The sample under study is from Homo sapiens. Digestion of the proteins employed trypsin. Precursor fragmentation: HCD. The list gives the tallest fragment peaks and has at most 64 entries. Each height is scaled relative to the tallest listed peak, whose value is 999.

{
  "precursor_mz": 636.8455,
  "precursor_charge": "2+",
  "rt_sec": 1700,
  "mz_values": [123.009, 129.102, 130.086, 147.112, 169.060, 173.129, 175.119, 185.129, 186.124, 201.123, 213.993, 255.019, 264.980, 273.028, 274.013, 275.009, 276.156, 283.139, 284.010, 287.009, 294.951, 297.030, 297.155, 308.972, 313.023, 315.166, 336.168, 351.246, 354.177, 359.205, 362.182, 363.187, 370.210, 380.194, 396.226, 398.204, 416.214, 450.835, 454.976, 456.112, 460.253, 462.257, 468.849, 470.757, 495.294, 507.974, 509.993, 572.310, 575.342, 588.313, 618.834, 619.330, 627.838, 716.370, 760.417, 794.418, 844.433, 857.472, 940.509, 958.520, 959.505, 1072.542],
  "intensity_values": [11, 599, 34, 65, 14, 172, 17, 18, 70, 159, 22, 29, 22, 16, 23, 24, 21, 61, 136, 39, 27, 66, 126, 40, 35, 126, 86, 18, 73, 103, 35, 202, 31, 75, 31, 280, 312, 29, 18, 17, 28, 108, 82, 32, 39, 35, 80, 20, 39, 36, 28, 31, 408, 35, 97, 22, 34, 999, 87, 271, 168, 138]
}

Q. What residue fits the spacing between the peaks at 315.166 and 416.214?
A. For a gap of 101.048, the match is threonine (T), with residue mass 101.048.

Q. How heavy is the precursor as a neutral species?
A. Multiplying (m/z − 1.00728) by 2 gives a neutral mass of 1271.676 Da.

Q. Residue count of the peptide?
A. The peptide has 12 residues.

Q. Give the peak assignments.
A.
y1: 147.112
y2: 276.156
y3: 363.187
y4: 462.257
y5: 575.342
y7: 760.417
y8: 857.472
y9: 958.520
b3: 315.166
b4: 416.214
y1-H2O: 129.102
y1-NH3: 130.086
y9-H2O: 940.509
y9-H2O 2+: 470.757
b2-H2O: 169.060
b3-H2O: 297.155
b4-H2O: 398.204
parent-H2O 2+: 627.838
int. GK: 186.124
int. PGQ: 283.139
int. PGQI: 396.226
int. PGQIV: 495.294

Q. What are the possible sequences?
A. EGKTPGQIVSEK, secure

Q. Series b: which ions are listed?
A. b3 and b4.

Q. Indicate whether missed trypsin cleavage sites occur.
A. 1, on the C-terminal side of K3.